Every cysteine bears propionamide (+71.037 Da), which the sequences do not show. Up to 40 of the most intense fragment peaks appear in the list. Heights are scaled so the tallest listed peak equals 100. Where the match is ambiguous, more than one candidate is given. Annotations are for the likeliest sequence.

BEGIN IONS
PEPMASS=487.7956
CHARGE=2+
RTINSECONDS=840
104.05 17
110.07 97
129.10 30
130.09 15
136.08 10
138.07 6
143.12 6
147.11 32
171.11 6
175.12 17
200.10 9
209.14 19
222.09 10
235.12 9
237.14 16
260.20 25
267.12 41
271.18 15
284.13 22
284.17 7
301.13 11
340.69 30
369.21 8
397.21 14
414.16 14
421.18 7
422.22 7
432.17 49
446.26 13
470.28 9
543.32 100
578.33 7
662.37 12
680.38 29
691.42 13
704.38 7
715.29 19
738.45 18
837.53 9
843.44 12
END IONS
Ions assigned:
- y(1) +K, 147.11
- y(2) +H, 284.17
- y(6), 738.45
- y(7) +V, 837.53
- b(2) +HV, 237.14
- b(5) +LEV, 578.33
- b(6) +L, 691.42
- y(1)-H2O, 129.10
- y(1)-NH3, 130.09
- a(2), 209.14
- immonium H, 110.07
Candidate: HVLEVLHK - 98%
Elemental formula: C45H75N13O11 | Calculated monoisotopic mass: 973.5709 Da | Precursor mass error: +5.9 ppm | Matched intensity: 33% | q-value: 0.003 | Neutral mass: 973.577 Da
Probably co-isolated: MYHPGEIK, 2+, precursor 487.74. Ions: y(2) 260.20, b(3) 432.17, y(4) 446.26, y(5) 543.32, y(6) 680.38, b(6) 715.29, y(7) 843.44

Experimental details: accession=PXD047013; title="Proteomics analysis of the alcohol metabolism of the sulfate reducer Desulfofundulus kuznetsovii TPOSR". This one is from Desulfofundulus sp. TPOSR. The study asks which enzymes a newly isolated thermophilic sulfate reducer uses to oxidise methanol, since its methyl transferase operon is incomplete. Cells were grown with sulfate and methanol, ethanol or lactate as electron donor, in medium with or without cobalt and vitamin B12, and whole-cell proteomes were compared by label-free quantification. Experimental condition: strain: TPOSR (DSM 110707); genome: GCF_011393055.1; material: cells; treatment: lactate (20 mM) as electron donor; time: mid-exponential phase. Proteolysis was carried out with trypsin. Instrument used: Orbitrap Exploris 480. Fragmentation used: HCD.